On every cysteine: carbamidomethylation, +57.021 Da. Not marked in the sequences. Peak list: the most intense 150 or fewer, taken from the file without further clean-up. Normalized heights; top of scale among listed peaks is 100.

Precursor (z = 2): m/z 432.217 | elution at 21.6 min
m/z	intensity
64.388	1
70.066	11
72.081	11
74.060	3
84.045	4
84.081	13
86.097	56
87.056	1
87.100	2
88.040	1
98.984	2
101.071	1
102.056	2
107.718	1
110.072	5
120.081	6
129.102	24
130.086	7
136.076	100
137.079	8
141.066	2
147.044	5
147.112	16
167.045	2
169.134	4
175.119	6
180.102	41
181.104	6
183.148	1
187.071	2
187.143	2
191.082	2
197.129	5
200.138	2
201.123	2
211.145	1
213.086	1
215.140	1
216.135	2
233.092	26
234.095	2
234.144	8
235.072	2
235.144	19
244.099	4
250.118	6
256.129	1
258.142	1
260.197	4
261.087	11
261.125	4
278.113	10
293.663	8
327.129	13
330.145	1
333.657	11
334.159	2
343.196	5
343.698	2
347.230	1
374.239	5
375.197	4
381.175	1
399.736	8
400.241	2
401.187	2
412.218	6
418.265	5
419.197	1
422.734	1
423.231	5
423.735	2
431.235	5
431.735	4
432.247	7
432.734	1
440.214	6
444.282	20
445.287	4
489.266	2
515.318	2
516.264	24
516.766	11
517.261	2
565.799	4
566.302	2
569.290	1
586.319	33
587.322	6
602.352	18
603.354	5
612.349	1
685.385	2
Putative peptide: YNPDNLK
How sure: almost certain, 99%
Molecular formula: C38H58N10O13 | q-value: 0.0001 | Protein match: Eukaryotic translation initiation factor 3 subunit K (100117980, A0A7M7G7D7) | Residues: 19-25 | Species: Nasonia vitripennis
Peak labels:
70.066 imm. P
84.081 imm. K-NH3
86.097 imm. L/I
87.056 imm. N
87.100 imm. L/I 13C
88.040 imm. D
129.102 y1-H2O
130.086 y1-NH3
136.076 imm. Y
137.079 imm. Y 13C
147.112 y1
213.086 internal PD
250.118 a2
260.197 y2
261.087 b2-NH3
278.113 b2
293.663 y5++
327.129 internal NPD
374.239 y3
440.214 internal PDNL
489.266 y4
569.290 y5-NH3
586.319 y5
587.322 y5 13C
Probably mixed in: LM(+15.99)SAPLSK, 2+, precursor 431.74. Ions: y2 234.144, b2 261.125, y3 347.230, b4 419.197, y4 444.282, y5 515.318, y6 602.352

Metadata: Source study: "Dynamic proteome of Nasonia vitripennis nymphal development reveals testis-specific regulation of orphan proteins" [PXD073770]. The sample is from Nasonia vitripennis. Peptides were produced with trypsin as the protease. Mass spectrometer: Q Exactive HF.